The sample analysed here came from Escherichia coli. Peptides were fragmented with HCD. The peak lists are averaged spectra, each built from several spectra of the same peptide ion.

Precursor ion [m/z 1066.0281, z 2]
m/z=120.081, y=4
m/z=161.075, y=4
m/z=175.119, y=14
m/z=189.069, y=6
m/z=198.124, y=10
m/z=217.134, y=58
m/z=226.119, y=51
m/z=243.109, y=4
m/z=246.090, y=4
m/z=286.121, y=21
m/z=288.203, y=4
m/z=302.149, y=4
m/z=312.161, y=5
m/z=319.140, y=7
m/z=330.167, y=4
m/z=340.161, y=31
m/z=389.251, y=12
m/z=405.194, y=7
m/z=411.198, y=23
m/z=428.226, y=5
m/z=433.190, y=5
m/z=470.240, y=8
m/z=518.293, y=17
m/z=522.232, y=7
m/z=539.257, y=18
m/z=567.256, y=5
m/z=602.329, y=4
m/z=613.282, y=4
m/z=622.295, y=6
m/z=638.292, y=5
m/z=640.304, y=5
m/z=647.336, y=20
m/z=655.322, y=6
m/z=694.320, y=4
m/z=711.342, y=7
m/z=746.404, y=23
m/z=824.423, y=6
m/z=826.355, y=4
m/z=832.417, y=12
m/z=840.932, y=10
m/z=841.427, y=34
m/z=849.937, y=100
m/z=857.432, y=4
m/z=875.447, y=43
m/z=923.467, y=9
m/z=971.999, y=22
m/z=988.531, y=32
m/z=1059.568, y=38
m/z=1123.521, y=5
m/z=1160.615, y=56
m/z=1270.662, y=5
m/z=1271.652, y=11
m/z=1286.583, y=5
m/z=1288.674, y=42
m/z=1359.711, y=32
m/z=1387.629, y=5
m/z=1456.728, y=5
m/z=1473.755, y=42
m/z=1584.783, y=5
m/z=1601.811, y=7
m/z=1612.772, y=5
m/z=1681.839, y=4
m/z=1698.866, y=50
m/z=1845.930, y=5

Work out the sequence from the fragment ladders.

The precursor m/z of 1066.0281 at charge 2+ translates to a neutral mass of 2130.042 Da.

y series | from C-terminus | start H2O + H+ (19.018):
y1 175.119: +156.101 = R
y2 288.203: +113.084 = L/I
y3 389.251: +101.048 = T
y4 518.293: +129.042 = E
y5 647.336: +129.043 = E
y6 746.404: +99.068 = V
y7 875.447: +129.043 = E
y8 988.531: +113.084 = L/I
y9 1059.568: +71.037 = A
y10 1160.615: +101.047 = T
y11 1288.674: +128.059 = Q
y12 1359.711: +71.037 = A
y13 1473.755: +114.044 = N
y14 1601.811: +128.056 = Q
y15 1698.866: +97.055 = P
y16 1845.930: +147.064 = F
Subtracting the last y ion from MH+: 285.12 = a gap, not read here

From the N-terminus, the b series, with one proton (1.007) as its origin:
b2 189.069: +188.062 = a gap, perhaps G + M, or S + T
b3 286.121: +97.052 = P
b4 433.190: +147.069 = F

From these steps alone: <188.062>PFPQNAQTALEVEETLR. Each L may be isoleucine.

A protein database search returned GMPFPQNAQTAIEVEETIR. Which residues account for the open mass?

188.062: GM, 188.062 by calculation
The whole peptide comes to 2130.042 Da, against 2130.042 measured.

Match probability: 0.99
Peak annotations: 120.081 = imm F, 161.075 = a2, 175.119 = y1, 189.069 = b2, 198.124 = internal-PQ-28, 226.119 = internal-PQ, 243.109 = internal-QN, 286.121 = b3, 288.203 = y2, 340.161 = internal-PQN, 389.251 = y3, 405.194 = a4, 411.198 = internal-PQNA, 433.190 = b4, 470.240 = internal-PFPQ, 518.293 = y4, 539.257 = internal-PQNAQ, 640.304 = internal-PQNAQT, 647.336 = y5, 655.322 = internal-PFPQNA, 746.404 = y6, 826.355 = b8-17, 840.932 = y15-18^2+, 841.427 = y15-17^2+, 849.937 = y15^2+, 857.432 = y7-18, 875.447 = y7, 923.467 = y16^2+, 971.999 = y17^2+, 988.531 = y8, 1059.568 = y9, 1160.615 = y10, 1270.662 = y11-18, 1271.652 = y11-17, 1288.674 = y11, 1359.711 = y12, 1456.728 = y13-17, 1473.755 = y13, 1584.783 = y14-17, 1601.811 = y14, 1681.839 = y15-17, 1698.866 = y15, 1845.930 = y16